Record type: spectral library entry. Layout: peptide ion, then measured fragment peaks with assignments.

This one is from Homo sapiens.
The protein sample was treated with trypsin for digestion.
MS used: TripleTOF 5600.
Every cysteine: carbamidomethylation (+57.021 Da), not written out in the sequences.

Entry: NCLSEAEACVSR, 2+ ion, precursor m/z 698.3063
- 129.10 : 78
- 132.07 : 77
- 132.08 : 123
- 136.07 : 107
- 158.09 : 77 <y1-17>
- 199.11 : 107
- 226.15 : 204
- 229.10 : 107
- 244.15 : 124
- 244.17 : 999
- 246.12 : 77
- 247.09 : 184 <a2>
- 258.05 : 155 <b2-17>
- 262.14 : 138
- 275.08 : 551 <b2>
- 279.14 : 77
- 280.13 : 123
- 297.16 : 247
- 301.19 : 111
- 354.15 : 109
- 354.16 : 107
- 355.20 : 174
- 362.15 : 96
- 371.14 : 92 <b3-17>
- 388.16 : 326 <b3>
- 388.18 : 156 <y7-17^2>
- 398.24 : 123
- 401.19 : 96
- 424.25 : 107
- 424.26 : 139
- 427.22 : 123
- 442.25 : 92
- 442.27 : 153
- 455.19 : 153
- 470.20 : 85
- 521.25 : 177 <y4>
- 592.29 : 489 <y5>
- 641.29 : 81 <y11^2>
- 654.35 : 109
- 680.33 : 109
- 680.35 : 234
- 680.38 : 140
- 704.31 : 92 <y6-17>
- 721.34 : 235 <y6>
- 721.36 : 107
- 792.37 : 357 <y7>
- 792.39 : 342
- 903.41 : 123 <y8-18>
- 921.41 : 625 <y8>
- 921.46 : 218
- 990.45 : 131 <y9-18>
- 1008.44 : 795 <y9>
- 1008.47 : 938
- 1008.50 : 310
- 1121.55 : 751 <y10>
- 1121.61 : 77
- 1122.51 : 85
- 1122.59 : 107
- 1291.57 : 146
How sure: confident, 99%

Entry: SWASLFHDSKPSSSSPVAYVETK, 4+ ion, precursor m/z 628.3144
- 86.09 : 184 <imm. L/I>
- 120.07 : 202
- 129.10 : 167
- 132.08 : 123
- 136.07 : 266
- 169.13 : 131
- 177.10 : 122
- 187.08 : 309
- 197.12 : 149
- 207.11 : 150
- 229.12 : 157 <int. VE>
- 246.12 : 999 <a2>
- 248.16 : 502 <y2>
- 274.11 : 168
- 274.12 : 590 <b2>
- 345.15 : 123 <b3>
- 359.19 : 302 <y3-18>
- 359.20 : 114
- 377.20 : 299 <y3>
- 400.16 : 121 <int. FHD>
- 453.75 : 290 <y8^2>
- 476.27 : 333 <y4>
- 500.27 : 138
- 556.29 : 156
- 616.39 : 231
- 639.33 : 485 <y5>
- 639.35 : 452
- 657.32 : 202
- 666.32 : 124
- 671.31 : 122
- 676.35 : 138 <y13^2>
- 692.35 : 191 <b6>
- 705.84 : 176
- 710.35 : 202
- 710.39 : 803
- 710.42 : 124
- 711.37 : 223
- 740.38 : 230 <y14^2>
- 746.39 : 318
- 746.70 : 185
- 747.05 : 131
- 750.38 : 145
- 759.36 : 121 <b14^2>
- 775.39 : 210 <y15-17^2>
- 777.45 : 138
- 784.88 : 192
- 793.88 : 225
- 802.89 : 384
- 809.43 : 265 <y7>
- 809.47 : 195
- 831.48 : 131
- 841.42 : 150 <y16^2>
- 887.45 : 117
- 889.45 : 123
- 906.50 : 473 <y8>
- 906.54 : 123
- 913.43 : 115
- 944.45 : 159
- 993.52 : 142 <y9>
- 994.56 : 142
- 1031.48 : 147 <b9>
- 1332.66 : 150
- 1351.70 : 140
How sure: confident, 99%

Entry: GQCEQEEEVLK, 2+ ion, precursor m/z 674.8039
- 129.10 : 151 <y1-18>
- 147.11 : 151 <y1>
- 169.06 : 188 <b2-17>
- 186.09 : 300 <b2>
- 198.13 : 161
- 226.08 : 188
- 241.08 : 188
- 243.10 : 300
- 259.10 : 188
- 260.20 : 301
- 262.09 : 263
- 272.07 : 235
- 285.16 : 263
- 290.08 : 338
- 329.11 : 236
- 342.14 : 160
- 346.13 : 437
- 359.27 : 349 <y3>
- 369.14 : 160
- 370.13 : 338
- 387.16 : 188
- 388.14 : 188
- 388.19 : 152
- 418.14 : 188 <int. QCE>
- 499.16 : 413
- 530.16 : 188
- 573.26 : 150 <y9-18^2>
- 582.27 : 536 <y9^2>
- 609.30 : 161
- 615.27 : 188
- 617.35 : 514 <y5>
- 626.33 : 160
- 657.29 : 188
- 658.28 : 160
- 666.31 : 225
- 705.34 : 300
- 711.34 : 151
- 746.39 : 873 <y6>
- 804.34 : 160
- 856.43 : 199
- 857.44 : 300
- 863.35 : 151
- 874.47 : 530
- 905.41 : 263
- 949.39 : 188
- 950.41 : 311
- 951.39 : 376
- 968.48 : 188
- 985.49 : 273 <y8-18>
- 1003.47 : 263
- 1003.50 : 871 <y8>
- 1064.48 : 188
- 1106.46 : 235
- 1146.51 : 150 <y9-17>
- 1163.47 : 451
- 1163.51 : 579
- 1163.54 : 999
- 1164.56 : 342
- 1178.55 : 376
How sure: confident, 99%

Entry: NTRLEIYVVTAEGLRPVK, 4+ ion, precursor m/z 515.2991
- 86.09 : 309
- 86.10 : 162 <imm. L/I>
- 101.07 : 135
- 120.08 : 279
- 136.07 : 368
- 147.12 : 145
- 175.11 : 192
- 183.11 : 132
- 199.14 : 165
- 199.17 : 189
- 201.12 : 161
- 226.12 : 146
- 228.18 : 145
- 276.17 : 168
- 343.23 : 146 <y3>
- 372.20 : 146 <b3>
- 435.26 : 252 <y8^2>
- 466.31 : 189 <int. LRPV>
- 472.29 : 182
- 485.28 : 145 <b4>
- 485.79 : 545 <y9^2>
- 504.28 : 148
- 504.31 : 276
- 506.29 : 138
- 535.32 : 381 <y10^2>
- 535.34 : 425
- 541.33 : 177
- 584.86 : 279 <y11^2>
- 585.38 : 132
- 586.32 : 210 <b10-18^2>
- 586.35 : 204
- 597.30 : 134 <b5-17>
- 614.33 : 959 <b5>
- 637.34 : 147
- 638.32 : 350
- 645.37 : 135
- 666.38 : 193 <y12^2>
- 669.42 : 299
- 669.46 : 132
- 699.41 : 188
- 717.40 : 145
- 727.38 : 307
- 727.41 : 999 <b6>
- 727.44 : 380
- 796.47 : 163
- 798.47 : 218 <y7>
- 798.51 : 488
- 824.50 : 225
- 826.48 : 203
- 831.52 : 159
- 842.36 : 337
- 863.49 : 145
- 869.51 : 160
- 869.53 : 568 <y8>
- 869.56 : 257
- 873.45 : 158 <b7-17>
- 890.48 : 590 <b7>
- 890.52 : 160
- 891.50 : 250
- 970.57 : 585 <y9>
- 970.60 : 176
- 989.54 : 174 <b8>
- 990.57 : 152
How sure: confident, 99%

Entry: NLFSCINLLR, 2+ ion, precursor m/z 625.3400
- 86.10 : 111 <imm. L/I>
- 120.08 : 128
- 136.07 : 291
- 175.11 : 101
- 183.11 : 135
- 185.09 : 127
- 193.09 : 248
- 200.14 : 681 <a2>
- 201.12 : 95
- 212.10 : 93
- 217.13 : 180
- 221.09 : 95
- 228.13 : 265
- 230.11 : 94
- 234.14 : 119
- 245.12 : 87
- 265.12 : 88
- 293.12 : 190
- 294.18 : 172
- 316.16 : 223
- 331.20 : 394
- 331.21 : 121
- 332.16 : 171
- 355.17 : 197
- 358.19 : 95
- 375.20 : 210 <b3>
- 478.27 : 93
- 487.27 : 129
- 493.24 : 118
- 508.31 : 121
- 511.26 : 136
- 513.21 : 131
- 515.33 : 94 <y4>
- 575.32 : 266
- 612.28 : 93
- 628.42 : 145 <y5>
- 636.38 : 102
- 637.38 : 92
- 646.38 : 103
- 693.37 : 103
- 693.40 : 367
- 713.32 : 127
- 748.43 : 170
- 783.41 : 87
- 788.46 : 334 <y6>
- 799.40 : 245
- 804.44 : 203
- 822.42 : 86
- 822.44 : 255
- 822.47 : 121
- 831.49 : 119
- 875.46 : 189 <y7>
- 875.50 : 999
- 876.48 : 198
- 921.50 : 128
- 921.54 : 187
- 1004.56 : 94
- 1022.53 : 867 <y8>
- 1022.58 : 929
- 1022.61 : 197
- 1114.56 : 87
- 1145.66 : 197
- 1150.62 : 89
How sure: confident, 98%